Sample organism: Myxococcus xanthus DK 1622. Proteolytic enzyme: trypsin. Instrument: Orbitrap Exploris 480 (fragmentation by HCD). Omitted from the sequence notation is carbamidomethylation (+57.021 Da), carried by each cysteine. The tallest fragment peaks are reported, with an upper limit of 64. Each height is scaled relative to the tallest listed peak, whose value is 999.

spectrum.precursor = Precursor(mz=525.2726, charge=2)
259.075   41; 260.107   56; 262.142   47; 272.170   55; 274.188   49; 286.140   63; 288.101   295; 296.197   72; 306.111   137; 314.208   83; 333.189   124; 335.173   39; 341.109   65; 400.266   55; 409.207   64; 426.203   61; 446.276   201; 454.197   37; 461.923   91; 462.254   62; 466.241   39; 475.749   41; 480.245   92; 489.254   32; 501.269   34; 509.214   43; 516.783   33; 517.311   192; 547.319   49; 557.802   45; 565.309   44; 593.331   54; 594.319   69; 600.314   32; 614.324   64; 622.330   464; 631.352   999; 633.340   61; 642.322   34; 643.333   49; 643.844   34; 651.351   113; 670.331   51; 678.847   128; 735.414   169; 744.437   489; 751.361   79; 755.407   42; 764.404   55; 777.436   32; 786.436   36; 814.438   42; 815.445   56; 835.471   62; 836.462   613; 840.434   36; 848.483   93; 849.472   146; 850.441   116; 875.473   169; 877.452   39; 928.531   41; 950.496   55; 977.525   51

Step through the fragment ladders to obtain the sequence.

The precursor, m/z 525.2726 with charge state 2+, has neutral mass 1048.531 Da.

From a start of water plus a proton (19.018), the y ions read from the C-terminal end:
y? 333.189: +314.171 = a gap that fits K + W (order open)
y? 446.276: +113.087 = L/I
y? 517.311: +71.035 = A
y? 631.352: +114.041 = N
y? 744.437: +113.085 = L/I
y? 875.473: +131.036 = M
Last y -> MH+ (whole peptide): 174.06 = maybe S + S

What the steps support is (174.06 Da)MLNAL(314.171 Da); they leave the rest open. I and L are not distinguished.

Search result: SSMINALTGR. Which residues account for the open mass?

The gap of 174.06 is SS, calculated 174.064.
The gap of 314.171 is TGR, calculated 314.170.
The whole peptide comes to 1048.534 Da, against 1048.531 measured.

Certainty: high
Marked peaks:
b3-18	288.10
b3	306.11
y3	333.19
y4	446.28
y5	517.31
y6-17	614.32
y6	631.35
y7	744.44
y8	875.47